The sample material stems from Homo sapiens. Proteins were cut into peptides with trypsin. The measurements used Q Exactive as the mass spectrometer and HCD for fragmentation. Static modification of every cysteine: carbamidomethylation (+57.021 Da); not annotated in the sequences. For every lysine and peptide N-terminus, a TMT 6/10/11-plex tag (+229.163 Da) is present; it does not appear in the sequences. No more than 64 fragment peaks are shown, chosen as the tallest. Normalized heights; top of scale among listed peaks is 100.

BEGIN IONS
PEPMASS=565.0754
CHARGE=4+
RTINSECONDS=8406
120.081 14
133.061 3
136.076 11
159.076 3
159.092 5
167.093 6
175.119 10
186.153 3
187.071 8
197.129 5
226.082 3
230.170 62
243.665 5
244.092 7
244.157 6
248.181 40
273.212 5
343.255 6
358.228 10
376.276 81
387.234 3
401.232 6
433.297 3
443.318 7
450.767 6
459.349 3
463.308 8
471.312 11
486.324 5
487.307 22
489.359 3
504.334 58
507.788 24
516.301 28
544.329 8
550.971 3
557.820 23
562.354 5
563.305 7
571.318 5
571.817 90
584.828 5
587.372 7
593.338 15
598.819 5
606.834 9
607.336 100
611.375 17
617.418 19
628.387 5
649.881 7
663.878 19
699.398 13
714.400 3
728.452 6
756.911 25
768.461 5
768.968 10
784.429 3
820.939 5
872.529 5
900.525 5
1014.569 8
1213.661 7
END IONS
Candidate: RWTQVNQAIADQLQK, probability 0.99
PTMs: only the fixed ones; Elemental formula: C94[13C]8H167N27[15N]2O28; Calculated mass: 2256.2744 Da; Mass error: -0.9 ppm; Intensity explained: 66%; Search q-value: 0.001; Protein: Nesprin-2 (SYNE2, Q8WXH0); Residues the ladder does not order: R1-Q4
Ions assigned: 159.076 AD-CO internal | 159.092 imm W | 187.071 AD internal | 230.170 whole tag | 244.092 DQ internal | 244.157 y2-NH3^2+ | 376.276 y1 | 401.232 b4^2+ | 450.767 b5^2+ | 486.324 y2-H2O | 487.307 y2-NH3 | 504.334 y2 | 507.788 b6^2+ | 563.305 b7-NH3^2+ | 571.817 b7^2+ | 598.819 b8-NH3^2+ | 607.336 b8^2+ | 617.418 y3 | 663.878 b9^2+ | 699.398 b10^2+ | 728.452 y4-NH3 | 756.911 b11^2+ | 784.429 b4-NH3 | 820.939 b12^2+ | 872.529 a5 | 900.525 b5 | 1014.569 b6 | 1213.661 b8